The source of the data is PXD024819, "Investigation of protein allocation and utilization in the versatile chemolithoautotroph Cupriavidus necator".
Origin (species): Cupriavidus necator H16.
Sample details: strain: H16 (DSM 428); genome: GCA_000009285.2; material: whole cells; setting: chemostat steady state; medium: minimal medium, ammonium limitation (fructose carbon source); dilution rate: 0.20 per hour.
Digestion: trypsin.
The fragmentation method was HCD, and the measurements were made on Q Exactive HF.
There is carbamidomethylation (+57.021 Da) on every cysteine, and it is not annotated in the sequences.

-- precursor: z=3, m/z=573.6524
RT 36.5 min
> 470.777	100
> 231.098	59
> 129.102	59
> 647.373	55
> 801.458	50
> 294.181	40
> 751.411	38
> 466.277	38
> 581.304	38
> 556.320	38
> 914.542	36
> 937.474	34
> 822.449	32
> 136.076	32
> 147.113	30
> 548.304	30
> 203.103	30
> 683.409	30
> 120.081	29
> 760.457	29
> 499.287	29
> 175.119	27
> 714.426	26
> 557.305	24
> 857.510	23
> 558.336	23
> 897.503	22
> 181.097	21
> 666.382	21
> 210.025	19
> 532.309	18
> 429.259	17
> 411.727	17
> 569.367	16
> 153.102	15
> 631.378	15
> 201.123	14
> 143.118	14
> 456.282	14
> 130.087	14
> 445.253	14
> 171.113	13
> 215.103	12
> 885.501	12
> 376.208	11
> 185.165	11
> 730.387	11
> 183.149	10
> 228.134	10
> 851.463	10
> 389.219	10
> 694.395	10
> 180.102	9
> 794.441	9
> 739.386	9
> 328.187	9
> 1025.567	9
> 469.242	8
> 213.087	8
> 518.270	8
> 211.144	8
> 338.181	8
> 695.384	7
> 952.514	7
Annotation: 147.11 -> y1, 466.28 -> y3, 581.30 -> y4, 694.40 -> y5, 751.41 -> y6, 376.21 -> y6++, 822.45 -> y7, 411.73 -> y7++, 937.47 -> y8, 469.24 -> y8++, 739.39 -> y13++, 456.28 -> b4, 569.37 -> b5, 683.41 -> b6, 897.50 -> b8, 1025.57 -> b10, 129.10 -> y1-H2O, 130.09 -> y1-NH3, 730.39 -> y13-H2O++, 666.38 -> b6-NH3, 328.19 -> int LDV, 136.08 -> immonium Y
Match: KLDVLNVDAGIDYRK - secure
Modifications: none | Elemental formula: C76H127N21O24 | Calculated monoisotopic mass: 1717.9363 Da | Precursor error: -0.5 ppm | Explained intensity: 35% | Bonds covered: 11 of 14 | Protein match: ATPase (H16_A2322, Q0K9A3) | Position in protein: 187-201 | Residues the ladder does not order: K1-L2, D3-V4, Y13-R14